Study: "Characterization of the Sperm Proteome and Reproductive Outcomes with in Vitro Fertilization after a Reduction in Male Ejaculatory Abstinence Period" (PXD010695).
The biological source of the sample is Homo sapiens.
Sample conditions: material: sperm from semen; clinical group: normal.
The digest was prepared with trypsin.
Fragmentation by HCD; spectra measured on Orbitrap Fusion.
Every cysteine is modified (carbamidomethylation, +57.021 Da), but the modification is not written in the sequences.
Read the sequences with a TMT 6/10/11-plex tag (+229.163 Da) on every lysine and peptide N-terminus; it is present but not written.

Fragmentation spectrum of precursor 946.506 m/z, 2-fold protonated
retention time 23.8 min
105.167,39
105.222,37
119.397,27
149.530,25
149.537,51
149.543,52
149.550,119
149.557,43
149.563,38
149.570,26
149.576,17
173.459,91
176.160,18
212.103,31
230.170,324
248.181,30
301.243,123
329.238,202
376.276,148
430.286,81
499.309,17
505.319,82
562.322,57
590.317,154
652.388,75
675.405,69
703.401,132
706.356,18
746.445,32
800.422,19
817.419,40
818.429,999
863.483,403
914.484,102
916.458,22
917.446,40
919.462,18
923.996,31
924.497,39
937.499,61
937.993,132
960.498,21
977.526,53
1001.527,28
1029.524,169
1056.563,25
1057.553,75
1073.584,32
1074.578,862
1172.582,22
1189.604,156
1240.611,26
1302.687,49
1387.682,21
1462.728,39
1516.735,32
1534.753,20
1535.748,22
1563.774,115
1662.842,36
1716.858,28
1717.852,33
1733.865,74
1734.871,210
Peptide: VTCIDPNPNFEK - 99%
Modified residues: only the fixed ones
Monoisotopic mass: 1890.9915 Da
Explained intensity: 77%
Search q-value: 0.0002
Protein match: Thiol S-methyltransferase TMT1A (TMT1A, Q9H8H3)
Residues: 94-105
Organism: Homo sapiens
Neutral mass: 1890.997 Da
Order not fixed by the main ion series: P8-N9
Annotated peaks:
* 376.276 = y1
* 505.319 = y2
* 652.388 = y3
* 863.483 = y5
* 977.526 = y6
* 1074.578 = y7
* 1189.604 = y8
* 1302.687 = y9
* 1462.728 = y10
* 1563.774 = y11
* 329.238 = b1
* 430.286 = b2
* 590.317 = b3
* 703.401 = b4
* 818.429 = b5
* 1029.524 = b7
* 1240.611 = b9
* 1387.682 = b10
* 1516.735 = b11
* 960.498 = y6-NH3
* 1056.563 = y7-H2O
* 1057.553 = y7-NH3
* 1172.582 = y8-NH3
* 800.422 = b5-H2O
* 301.243 = a1
* 562.322 = a3
* 675.405 = a4
* 1001.527 = a7
* 937.499 = precursor-H2O^2
* 937.993 = precursor-NH3^2
* 212.103 = int. PN
* 230.170 = whole tag